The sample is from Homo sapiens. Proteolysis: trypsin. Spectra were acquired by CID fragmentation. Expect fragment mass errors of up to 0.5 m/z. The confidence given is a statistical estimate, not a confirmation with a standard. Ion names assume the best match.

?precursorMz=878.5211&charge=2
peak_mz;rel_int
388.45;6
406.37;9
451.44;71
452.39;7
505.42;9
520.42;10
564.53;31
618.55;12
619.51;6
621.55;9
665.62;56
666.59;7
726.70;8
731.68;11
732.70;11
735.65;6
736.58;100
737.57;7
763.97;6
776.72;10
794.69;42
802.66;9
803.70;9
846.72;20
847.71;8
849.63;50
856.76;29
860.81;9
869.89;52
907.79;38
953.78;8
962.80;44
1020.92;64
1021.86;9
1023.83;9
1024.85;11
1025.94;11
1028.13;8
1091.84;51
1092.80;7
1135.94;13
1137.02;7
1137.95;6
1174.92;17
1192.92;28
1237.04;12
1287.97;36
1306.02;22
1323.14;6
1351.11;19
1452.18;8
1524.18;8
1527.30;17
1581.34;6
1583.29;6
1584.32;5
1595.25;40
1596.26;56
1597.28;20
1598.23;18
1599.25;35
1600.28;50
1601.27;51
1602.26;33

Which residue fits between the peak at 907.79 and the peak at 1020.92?
gap=113.13; residue=leucine or isoleucine (L/I); residue mass=113.08

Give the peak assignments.
451.44 is y1+ +K[TMTpro] | 564.53 is y2+ +L | 665.62 is y3+ +T | 794.69 is y4+ +E | 907.79 is y5+ +L | 1020.92 is y6+ +I | 1135.94 is y7+ +D | 1237.04 is y8+ +T | 1351.11 is y9+ +N | 406.37 is b1+ +[TMTpro]-T | 520.42 is b2+ +N | 621.55 is b3+ +T | 736.58 is b4+ +D | 849.63 is b5+ +I | 962.80 is b6+ +L | 1091.84 is b7+ +E | 1192.92 is b8+ +T | 1306.02 is b9+ +L | 776.72 is y4-H2O+ | 1174.92 is b8-H2O+ | 1287.97 is b9-H2O+ | 869.89 is precursor-H2O++ | 452.39 is y1+ M+1 | 666.59 is y3+ M+1 | 737.57 is b4+ M+1 | 1021.86 is y6+ M+1 | 1092.80 is b7+ M+1 | 1137.02 is y7+ M+1

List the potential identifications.
[TMTpro]-TNTDILETLK[TMTpro] 99%

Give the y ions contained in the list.
y1, y2, y3, y4, y5, y6, y7, y8 and y9.

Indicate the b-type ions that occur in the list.
b1, b2, b3, b4, b5, b6, b7, b8 and b9.